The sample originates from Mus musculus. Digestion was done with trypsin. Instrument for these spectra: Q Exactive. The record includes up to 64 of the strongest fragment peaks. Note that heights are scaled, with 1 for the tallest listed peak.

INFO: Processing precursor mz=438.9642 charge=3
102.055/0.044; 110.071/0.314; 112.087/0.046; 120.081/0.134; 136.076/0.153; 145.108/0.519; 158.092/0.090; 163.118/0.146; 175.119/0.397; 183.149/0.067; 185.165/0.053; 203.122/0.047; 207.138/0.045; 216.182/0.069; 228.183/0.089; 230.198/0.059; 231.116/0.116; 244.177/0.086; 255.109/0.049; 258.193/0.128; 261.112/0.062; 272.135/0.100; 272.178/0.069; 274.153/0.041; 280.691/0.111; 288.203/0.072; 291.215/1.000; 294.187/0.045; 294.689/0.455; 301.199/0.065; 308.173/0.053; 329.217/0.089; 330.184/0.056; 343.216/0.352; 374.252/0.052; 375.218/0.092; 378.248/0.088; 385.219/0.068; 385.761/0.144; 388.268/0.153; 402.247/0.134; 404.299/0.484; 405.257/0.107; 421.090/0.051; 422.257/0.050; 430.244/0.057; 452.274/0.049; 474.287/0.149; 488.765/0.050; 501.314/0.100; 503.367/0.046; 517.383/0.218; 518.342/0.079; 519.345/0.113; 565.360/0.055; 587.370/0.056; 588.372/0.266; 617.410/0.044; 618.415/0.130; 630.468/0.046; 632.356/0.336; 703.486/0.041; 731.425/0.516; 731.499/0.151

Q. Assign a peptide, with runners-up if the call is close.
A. (itraq4)-K(itraq4)GNPLLLK(itraq4) (prob. 0.98)

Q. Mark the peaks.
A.
- 145.108: cleaved tag
- 291.215: y1
- 294.689: b3++
- 343.216: b4++
- 404.299: y2
- 517.383: y3
- 588.372: b3
- 630.468: y4

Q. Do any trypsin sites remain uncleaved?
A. No cut occurred after K1, so the count is 1.